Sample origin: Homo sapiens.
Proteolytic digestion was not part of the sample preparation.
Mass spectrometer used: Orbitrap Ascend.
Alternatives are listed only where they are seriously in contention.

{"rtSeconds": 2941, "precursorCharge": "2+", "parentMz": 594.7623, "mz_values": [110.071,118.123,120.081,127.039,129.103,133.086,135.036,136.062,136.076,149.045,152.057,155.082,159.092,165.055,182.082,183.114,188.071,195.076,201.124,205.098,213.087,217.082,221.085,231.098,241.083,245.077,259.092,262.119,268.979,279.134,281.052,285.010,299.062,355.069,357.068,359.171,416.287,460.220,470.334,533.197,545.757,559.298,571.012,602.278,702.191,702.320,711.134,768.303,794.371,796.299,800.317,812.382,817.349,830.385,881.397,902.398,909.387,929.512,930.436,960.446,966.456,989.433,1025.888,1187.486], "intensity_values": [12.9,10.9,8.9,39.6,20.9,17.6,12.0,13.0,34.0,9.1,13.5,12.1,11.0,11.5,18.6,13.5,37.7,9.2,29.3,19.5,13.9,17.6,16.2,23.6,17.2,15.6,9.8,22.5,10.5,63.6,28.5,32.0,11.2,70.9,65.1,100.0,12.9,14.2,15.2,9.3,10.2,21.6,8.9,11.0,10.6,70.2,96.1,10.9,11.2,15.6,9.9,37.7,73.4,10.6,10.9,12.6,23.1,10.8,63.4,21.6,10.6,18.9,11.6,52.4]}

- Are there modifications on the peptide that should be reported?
  No, there is none to report.

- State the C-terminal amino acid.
  Y = tyrosine.

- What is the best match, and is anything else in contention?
  EELDYRNSY [99%]

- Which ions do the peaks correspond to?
  817.349 is y6+ | 702.320 is y5+ | 930.436 is y7+ | 136.076 is imm Y | 231.098 is a2+ | 989.433 is b8-H2O+ | 182.082 is y1+ | 241.083 is b2-H2O+ | 902.398 is b7-H2O+ | 800.317 is y6-NH3+ | 259.092 is b2+

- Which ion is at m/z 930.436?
  m/z 930.436 is labelled y7+, which refers to the last 7 residues (LDYRNSY), charge 1+.